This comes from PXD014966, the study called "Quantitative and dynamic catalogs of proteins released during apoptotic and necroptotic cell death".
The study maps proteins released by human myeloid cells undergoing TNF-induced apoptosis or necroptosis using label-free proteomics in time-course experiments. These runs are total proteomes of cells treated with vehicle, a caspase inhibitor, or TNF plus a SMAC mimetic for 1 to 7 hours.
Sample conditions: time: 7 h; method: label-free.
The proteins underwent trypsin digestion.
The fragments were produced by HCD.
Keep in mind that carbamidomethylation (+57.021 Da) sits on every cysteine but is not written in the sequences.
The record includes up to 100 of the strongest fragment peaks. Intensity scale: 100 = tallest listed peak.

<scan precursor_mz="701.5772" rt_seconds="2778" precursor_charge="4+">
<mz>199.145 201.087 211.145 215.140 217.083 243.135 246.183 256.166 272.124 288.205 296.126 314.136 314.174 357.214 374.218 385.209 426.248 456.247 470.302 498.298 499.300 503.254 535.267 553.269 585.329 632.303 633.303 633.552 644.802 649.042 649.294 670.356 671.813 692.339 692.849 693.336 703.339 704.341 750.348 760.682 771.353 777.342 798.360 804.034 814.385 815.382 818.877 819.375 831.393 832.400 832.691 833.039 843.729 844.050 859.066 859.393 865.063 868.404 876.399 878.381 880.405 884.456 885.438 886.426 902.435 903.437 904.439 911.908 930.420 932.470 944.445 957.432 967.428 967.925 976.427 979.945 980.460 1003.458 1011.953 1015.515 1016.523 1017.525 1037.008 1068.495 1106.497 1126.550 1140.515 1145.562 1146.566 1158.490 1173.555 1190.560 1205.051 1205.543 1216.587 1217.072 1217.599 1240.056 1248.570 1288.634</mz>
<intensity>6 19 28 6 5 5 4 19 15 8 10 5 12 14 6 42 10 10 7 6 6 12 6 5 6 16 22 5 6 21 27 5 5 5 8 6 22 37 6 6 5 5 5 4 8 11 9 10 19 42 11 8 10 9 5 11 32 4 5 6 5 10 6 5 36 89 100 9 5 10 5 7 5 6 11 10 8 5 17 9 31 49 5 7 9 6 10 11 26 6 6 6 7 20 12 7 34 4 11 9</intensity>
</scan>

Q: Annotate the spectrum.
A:
211.15 b2
246.18 y2
585.33 y5
649.04 y24++++
649.29 y24++++ iso1
703.34 b14++
750.35 y13++
760.68 y21+++
818.88 y14++
819.38 y14++ iso1
832.69 y23+++
865.06 y24+++
876.40 y15++
911.91 y16++
932.47 y8
967.43 y17-H2O++
967.93 y17-NH3++
976.43 y17++
979.95 y18-CH4SO++
1011.95 y18++
1068.50 y19++
1126.55 y10-CH4SO
1140.52 y21++
1190.56 y10
1205.05 y22++
1240.06 y23-NH3++
1248.57 y23++

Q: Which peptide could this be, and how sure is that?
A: PLPSEGSLAEADHTAHEEM(+15.99)EAHTTVK, 98%